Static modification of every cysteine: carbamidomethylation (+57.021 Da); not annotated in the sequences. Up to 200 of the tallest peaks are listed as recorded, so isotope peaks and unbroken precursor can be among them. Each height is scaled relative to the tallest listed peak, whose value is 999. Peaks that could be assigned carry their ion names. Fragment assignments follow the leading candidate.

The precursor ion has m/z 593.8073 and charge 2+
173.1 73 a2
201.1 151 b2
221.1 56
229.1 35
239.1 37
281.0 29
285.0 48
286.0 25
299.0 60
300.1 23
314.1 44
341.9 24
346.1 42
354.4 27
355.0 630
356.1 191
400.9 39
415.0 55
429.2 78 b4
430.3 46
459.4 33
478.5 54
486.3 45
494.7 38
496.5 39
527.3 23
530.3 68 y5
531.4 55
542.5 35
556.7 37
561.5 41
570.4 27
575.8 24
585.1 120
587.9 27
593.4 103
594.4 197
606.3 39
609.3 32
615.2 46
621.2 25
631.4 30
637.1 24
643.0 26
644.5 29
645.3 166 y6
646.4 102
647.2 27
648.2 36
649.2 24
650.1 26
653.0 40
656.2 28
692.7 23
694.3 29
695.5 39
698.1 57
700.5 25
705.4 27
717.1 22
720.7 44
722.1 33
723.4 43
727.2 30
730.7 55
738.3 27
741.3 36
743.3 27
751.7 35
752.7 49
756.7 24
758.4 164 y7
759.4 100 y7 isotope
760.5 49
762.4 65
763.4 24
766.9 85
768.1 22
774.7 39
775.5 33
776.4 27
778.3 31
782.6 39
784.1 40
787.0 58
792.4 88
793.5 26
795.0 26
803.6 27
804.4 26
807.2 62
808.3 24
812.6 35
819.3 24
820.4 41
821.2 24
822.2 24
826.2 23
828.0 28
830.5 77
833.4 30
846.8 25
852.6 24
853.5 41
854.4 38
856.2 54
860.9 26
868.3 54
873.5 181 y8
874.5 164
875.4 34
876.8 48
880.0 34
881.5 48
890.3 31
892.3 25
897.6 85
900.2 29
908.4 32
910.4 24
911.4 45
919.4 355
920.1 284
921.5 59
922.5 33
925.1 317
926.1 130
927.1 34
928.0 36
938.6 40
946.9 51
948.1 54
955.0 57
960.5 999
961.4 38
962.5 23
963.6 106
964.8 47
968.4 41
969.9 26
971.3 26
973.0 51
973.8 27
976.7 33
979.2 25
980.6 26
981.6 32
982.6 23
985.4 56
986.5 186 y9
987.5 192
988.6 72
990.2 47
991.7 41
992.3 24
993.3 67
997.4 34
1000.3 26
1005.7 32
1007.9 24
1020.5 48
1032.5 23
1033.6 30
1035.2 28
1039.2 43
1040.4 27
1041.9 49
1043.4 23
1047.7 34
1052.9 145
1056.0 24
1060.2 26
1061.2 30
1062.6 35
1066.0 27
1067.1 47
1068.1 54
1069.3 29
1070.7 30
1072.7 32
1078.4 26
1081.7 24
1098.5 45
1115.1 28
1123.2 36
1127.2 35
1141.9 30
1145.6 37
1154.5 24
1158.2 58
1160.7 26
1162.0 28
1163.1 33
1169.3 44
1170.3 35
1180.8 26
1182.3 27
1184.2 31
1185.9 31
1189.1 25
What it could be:
#1 AELDIDALNGR | fairly confident
Mods: none; Formula: C49H83N15O19; Theoretical neutral mass: 1185.5990 Da; Bonds covered: 5 of 10; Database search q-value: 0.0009; Source protein: Chromodomain-helicase-DNA-binding protein 7 (CHD7, Q9P2D1)

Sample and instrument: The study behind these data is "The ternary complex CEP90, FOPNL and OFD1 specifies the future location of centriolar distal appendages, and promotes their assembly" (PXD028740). Sample species: Homo sapiens. Sample conditions: strain: HEK293 Flp-In T-REx; material: centrosome-nucleus complexes; extract: streptavidin pull-down (BioID). Proteins were proteolysed with trypsin. Recorded with CID fragmentation (instrument: Orbitrap Fusion). Expect fragment mass errors of up to 0.5 m/z.